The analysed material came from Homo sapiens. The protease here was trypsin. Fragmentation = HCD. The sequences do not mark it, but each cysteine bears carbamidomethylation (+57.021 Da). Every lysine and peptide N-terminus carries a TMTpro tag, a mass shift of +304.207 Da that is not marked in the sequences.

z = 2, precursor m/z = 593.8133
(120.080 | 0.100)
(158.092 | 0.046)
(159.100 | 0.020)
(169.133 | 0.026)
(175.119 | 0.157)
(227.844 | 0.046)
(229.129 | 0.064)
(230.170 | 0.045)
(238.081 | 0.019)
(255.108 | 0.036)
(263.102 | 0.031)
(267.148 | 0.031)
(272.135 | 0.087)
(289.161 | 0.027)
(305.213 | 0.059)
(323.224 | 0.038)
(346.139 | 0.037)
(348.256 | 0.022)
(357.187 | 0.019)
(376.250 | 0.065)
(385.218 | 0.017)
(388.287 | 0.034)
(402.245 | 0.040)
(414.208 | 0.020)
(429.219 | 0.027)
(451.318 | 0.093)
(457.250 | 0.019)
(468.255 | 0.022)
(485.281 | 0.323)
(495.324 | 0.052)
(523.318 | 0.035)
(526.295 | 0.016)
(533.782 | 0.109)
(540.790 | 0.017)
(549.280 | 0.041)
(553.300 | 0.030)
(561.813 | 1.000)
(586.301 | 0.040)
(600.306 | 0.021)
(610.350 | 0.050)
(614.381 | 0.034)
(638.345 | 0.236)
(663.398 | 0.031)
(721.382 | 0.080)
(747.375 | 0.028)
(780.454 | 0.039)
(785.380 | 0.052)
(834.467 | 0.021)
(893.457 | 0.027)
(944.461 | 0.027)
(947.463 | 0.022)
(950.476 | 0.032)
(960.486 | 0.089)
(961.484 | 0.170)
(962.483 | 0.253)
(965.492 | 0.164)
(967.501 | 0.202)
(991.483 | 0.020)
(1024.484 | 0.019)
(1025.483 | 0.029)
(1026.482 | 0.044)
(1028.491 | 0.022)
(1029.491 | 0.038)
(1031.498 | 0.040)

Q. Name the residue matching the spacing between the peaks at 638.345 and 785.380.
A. The interval measures 147.035 and matches methionine (M) with oxidation, residue mass 147.035.

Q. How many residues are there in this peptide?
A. Length: 7 residues.

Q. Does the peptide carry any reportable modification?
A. Yes, namely oxidation on M4.

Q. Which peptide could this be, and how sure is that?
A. {"AFDM[Oxidation]INR": "firm, 99%"}

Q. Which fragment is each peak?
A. {"y1": 175.119, "y2": 289.161, "y3": 402.245, "y4": 549.280, "b1": 376.250, "b2": 523.318, "b3": 638.345, "b4": 785.380, "y1-17": 158.092, "y2-17": 272.135, "y3-17": 385.218, "y4-64": 485.281, "y5-64": 600.306, "y6-64": 747.375, "b4-64": 721.382, "b5-64": 834.467, "a1": 348.256, "a2": 495.324, "a3": 610.350, "precursor-64(2+)": 561.813, "immonium F": 120.080, "cleaved tag": 305.213}

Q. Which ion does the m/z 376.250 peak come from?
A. The ion b1 gives the peak at m/z 376.250; it corresponds to the first residue (A), charge 1+.

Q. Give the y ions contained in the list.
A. y1, y2, y3 and y4.

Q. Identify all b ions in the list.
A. b1, b2, b3 and b4.

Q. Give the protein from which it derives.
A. Probable serine carboxypeptidase CPVL (CPVL, Q9H3G5), residues 458 to 464.